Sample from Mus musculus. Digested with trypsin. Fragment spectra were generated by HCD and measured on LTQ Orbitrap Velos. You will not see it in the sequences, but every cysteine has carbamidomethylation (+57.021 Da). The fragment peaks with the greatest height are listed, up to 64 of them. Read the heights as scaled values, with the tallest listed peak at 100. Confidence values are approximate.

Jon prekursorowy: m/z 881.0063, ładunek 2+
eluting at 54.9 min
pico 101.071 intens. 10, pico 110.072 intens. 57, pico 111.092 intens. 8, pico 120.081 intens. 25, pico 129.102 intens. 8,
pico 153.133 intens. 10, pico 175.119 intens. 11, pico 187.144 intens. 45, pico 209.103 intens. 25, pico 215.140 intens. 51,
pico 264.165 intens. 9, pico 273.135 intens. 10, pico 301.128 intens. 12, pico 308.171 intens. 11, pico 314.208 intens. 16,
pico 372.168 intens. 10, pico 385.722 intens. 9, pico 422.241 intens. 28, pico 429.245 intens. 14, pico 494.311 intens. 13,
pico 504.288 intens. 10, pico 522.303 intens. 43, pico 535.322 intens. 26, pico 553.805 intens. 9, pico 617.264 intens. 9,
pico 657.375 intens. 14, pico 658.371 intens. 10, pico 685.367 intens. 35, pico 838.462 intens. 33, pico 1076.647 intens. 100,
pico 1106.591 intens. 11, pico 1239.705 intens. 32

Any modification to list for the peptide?
Yes - a heavy SILAC label on K15.

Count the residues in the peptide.
15 residues in total.

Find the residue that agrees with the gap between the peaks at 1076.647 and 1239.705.
A residue mass of 163.063, that of tyrosine (Y), matches the observed gap of 163.058.

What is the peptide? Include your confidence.
1. TLVAHYPPVQILFEK[+6.0201], probability 99%

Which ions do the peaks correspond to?
y1 = 153.13 | y3 = 429.25 | y9 = 1076.65 | y10 = 1239.71 | b2 = 215.14 | b3 = 314.21 | b5 = 522.30 | b6 = 685.37 | b10 = 1106.59 | b10++ = 553.81 | y2-H2O = 264.17 | b5-H2O = 504.29 | b12-NH3++ = 658.37 | a2 = 187.14 | a5 = 494.31 | a6 = 657.38 | internal-AH = 209.10 | internal-HY-CO = 273.14 | internal-HY = 301.13 | internal-VAH = 308.17 | internal-AHY = 372.17 | internal-PPVQ = 422.24 | internal-PPVQI = 535.32 | imm. Q = 101.07 | imm. H = 110.07 | imm. F = 120.08

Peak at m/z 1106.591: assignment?
You are looking at b10 at m/z 1106.591, which corresponds to the first 10 residues (TLVAHYPPVQ), charge 1+.

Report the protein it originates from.
DNA mismatch repair protein Msh6 (Msh6, P54276), residues 583 to 597.

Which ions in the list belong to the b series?
b2, b3, b5, b6 and b10.

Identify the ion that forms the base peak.
mz=1076.647; ion=y9; description=the last 9 residues (PPVQILFEK), charge 1+